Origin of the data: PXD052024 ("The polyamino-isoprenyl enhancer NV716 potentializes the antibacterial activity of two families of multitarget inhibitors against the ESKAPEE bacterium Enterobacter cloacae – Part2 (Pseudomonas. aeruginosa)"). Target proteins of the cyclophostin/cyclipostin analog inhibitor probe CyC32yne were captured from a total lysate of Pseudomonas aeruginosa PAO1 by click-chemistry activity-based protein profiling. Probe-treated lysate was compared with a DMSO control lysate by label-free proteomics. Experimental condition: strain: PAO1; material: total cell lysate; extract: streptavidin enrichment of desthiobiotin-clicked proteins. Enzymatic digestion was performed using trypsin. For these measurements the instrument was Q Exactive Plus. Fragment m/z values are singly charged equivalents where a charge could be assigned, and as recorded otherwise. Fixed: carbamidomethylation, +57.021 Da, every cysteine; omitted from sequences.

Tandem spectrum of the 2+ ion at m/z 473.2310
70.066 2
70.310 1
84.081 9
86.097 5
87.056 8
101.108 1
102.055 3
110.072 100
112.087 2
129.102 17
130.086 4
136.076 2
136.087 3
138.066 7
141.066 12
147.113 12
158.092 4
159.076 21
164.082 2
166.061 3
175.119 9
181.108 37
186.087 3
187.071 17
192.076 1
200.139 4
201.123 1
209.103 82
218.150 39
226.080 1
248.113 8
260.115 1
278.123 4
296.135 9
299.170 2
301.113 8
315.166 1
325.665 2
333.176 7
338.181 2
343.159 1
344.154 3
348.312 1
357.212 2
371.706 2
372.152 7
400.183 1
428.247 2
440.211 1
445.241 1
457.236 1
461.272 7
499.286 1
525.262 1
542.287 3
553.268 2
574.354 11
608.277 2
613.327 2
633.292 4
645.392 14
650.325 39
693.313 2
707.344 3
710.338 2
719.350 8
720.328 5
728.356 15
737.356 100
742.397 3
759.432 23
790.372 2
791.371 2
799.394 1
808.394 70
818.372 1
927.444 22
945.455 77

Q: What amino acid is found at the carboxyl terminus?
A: Arginine [R].

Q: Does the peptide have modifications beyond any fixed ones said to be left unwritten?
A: No, none.

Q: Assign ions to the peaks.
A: 175.12 is y1, 338.18 is y2, 553.27 is y4, 650.33 is y5, 325.67 is y5^2, 737.36 is y6, 808.39 is y7, 209.10 is b2, 296.14 is b3, 608.28 is b6, 158.09 is y1-NH3, 633.29 is y5-NH3, 719.35 is y6-H2O, 720.33 is y6-NH3, 791.37 is y7-NH3, 278.12 is b3-H2O, 181.11 is a2, 945.46 is prec, 141.07 is internal AS-H2O, 159.08 is internal AS, 343.16 is internal ASPS, 400.18 is internal SPSQ, 70.07 is imm P, 110.07 is imm H, 112.09 is imm R-NH3, 136.08 is imm Y

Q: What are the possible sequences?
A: HASPSQYR, 0.99

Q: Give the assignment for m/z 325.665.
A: At m/z 325.665 the ion is y5^2, which denotes the last 5 residues (PSQYR), charge 2+.

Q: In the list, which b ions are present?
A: b2, b3 and b6.

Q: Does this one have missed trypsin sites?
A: Missed cleavages: none.